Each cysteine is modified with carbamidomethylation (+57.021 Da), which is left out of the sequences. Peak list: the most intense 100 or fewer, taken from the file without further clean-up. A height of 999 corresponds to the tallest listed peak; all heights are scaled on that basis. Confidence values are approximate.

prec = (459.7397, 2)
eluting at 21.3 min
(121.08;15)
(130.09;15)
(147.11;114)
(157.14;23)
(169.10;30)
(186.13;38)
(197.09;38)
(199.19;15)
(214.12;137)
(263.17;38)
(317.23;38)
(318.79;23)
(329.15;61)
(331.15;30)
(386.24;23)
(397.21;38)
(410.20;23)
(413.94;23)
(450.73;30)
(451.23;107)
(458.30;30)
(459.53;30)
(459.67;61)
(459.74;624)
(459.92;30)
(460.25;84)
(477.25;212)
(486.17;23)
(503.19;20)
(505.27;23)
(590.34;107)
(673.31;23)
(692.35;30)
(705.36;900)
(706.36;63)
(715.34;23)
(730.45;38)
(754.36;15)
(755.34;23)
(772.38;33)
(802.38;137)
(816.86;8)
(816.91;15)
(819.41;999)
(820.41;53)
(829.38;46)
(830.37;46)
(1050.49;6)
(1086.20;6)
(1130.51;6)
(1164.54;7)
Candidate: VNDLCGIK (0.99)
Modified residues: only the fixed ones; Molecular formula: C38H67N11O13S; Matched intensity: 82%; Observed mass: 917.465 Da; Order not fixed by the main ion series: C5-I7
Assigned peaks: y1 147.11, a2 186.13, b2-NH3 197.09, b2 214.12, b3 329.15, int. LCG 331.15, y7²⁺ 410.20, precursor-H2O²⁺ 450.73, precursor-NH3²⁺ 451.23, precursor²⁺ 459.74, y4 477.25, y5 590.34, y6 705.36, y6 isotope 706.36, b7-H2O 754.36, b7-NH3 755.34, b7 772.38, y7-NH3 802.38, y7 819.41, y7 isotope 820.41

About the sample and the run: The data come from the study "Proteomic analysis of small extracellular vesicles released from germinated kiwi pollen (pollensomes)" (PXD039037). Species of origin: Actinidia chinensis. Recorded for this sample: material: extracellular vesicles from pollen; treatment: germinated pollen; medium: germination medium (10% sucrose, boric acid, calcium nitrate). Digest: trypsin. What were the spectra measured on? TripleTOF 6600.